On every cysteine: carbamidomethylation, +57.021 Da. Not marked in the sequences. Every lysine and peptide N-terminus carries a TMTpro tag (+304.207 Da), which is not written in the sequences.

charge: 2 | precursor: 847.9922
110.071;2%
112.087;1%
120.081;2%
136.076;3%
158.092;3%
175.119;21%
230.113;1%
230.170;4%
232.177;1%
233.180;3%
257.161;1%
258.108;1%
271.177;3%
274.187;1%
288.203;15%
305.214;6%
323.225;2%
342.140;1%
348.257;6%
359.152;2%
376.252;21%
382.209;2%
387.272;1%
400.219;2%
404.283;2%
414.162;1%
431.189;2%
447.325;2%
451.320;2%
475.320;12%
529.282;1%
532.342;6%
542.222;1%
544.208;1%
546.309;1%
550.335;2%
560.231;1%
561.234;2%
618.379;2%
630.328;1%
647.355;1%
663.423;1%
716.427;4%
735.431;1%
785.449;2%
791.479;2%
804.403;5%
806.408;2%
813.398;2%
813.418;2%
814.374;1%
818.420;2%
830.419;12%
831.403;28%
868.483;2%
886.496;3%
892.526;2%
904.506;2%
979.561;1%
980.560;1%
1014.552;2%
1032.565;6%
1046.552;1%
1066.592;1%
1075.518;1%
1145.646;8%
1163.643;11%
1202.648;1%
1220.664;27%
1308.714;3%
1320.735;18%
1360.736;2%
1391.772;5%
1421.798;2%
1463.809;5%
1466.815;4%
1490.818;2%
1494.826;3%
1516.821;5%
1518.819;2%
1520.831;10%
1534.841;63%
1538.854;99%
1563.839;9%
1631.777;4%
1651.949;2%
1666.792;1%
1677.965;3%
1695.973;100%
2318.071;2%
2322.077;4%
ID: AVGPSSTQLYLVR (near certain, 99%)
Calculated mass: 1693.9688 Da; Cleavages seen: 12 of 12; Protein's organism: Rattus norvegicus
Marked peaks:
m/z 112.087: immonium R-NH3
m/z 136.076: immonium Y
m/z 158.092: y1-NH3
m/z 175.119: y1
m/z 257.161: y2-NH3
m/z 274.187: y2
m/z 305.214: tag ion
m/z 348.257: a1
m/z 376.252: b1
m/z 387.272: y3
m/z 447.325: a2
m/z 475.320: b2
m/z 532.342: b3
m/z 550.335: y4
m/z 663.423: y5
m/z 716.427: b5
m/z 785.449: b6-H2O
m/z 791.479: y6
m/z 886.496: b7-H2O
m/z 892.526: y7
m/z 904.506: b7
m/z 979.561: y8
m/z 980.560: y8 M+1
m/z 1014.552: b8-H2O
m/z 1032.565: b8
m/z 1066.592: y9
m/z 1145.646: b9
m/z 1163.643: y10
m/z 1202.648: y11-H2O
m/z 1220.664: y11
m/z 1308.714: b10
m/z 1421.798: b11

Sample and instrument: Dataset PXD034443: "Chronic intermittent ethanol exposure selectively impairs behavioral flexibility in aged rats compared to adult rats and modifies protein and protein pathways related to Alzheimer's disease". Species: Rattus norvegicus. Sample details: material: hippocampus; time: aged (70 weeks old at start); tmt mix: ethanol gavage and water gavage rats; fraction: 9. The protein sample was treated with trypsin for digestion. Acquisition instrument: Q Exactive HF.